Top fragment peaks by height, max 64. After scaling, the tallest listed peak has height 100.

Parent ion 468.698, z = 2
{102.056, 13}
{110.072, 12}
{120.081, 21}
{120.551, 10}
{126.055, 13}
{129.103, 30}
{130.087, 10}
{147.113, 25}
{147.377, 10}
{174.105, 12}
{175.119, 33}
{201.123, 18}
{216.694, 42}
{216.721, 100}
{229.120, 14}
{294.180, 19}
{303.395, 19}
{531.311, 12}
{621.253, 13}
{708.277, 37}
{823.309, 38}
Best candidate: IDSSDEDR (99%)
Mods: none
Elemental formula: C35H57N11O19
Calculated monoisotopic mass: 935.3832 Da
Share of listed intensity explained: 33%
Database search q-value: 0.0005
Protein match: Synaptojanin-1 (SYNJ1, O43426)
Protein's organism: Homo sapiens
Order taken from the database: S4-D7
Annotated peaks:
{102.056, 13} = imm(E)
{110.072, 12} = unknown
{120.081, 21} = unknown
{120.551, 10} = unknown
{126.055, 13} = unknown
{129.103, 30} = unknown
{130.087, 10} = unknown
{147.113, 25} = unknown
{147.377, 10} = unknown
{174.105, 12} = unknown
{175.119, 33} = y1
{201.123, 18} = a2
{216.694, 42} = unknown
{216.721, 100} = unknown
{229.120, 14} = b2
{294.180, 19} = unknown
{303.395, 19} = unknown
{531.311, 12} = unknown
{621.253, 13} = y5
{708.277, 37} = y6
{823.309, 38} = y7

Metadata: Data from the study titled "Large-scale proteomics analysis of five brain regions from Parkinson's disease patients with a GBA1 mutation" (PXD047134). Sample from Homo sapiens. Sample conditions: material: brain tissue; clinical group: idiopathic Parkinson's disease. Proteolysis: trypsin. Mass spectrometer: Q Exactive HF. Fragmentation method: HCD.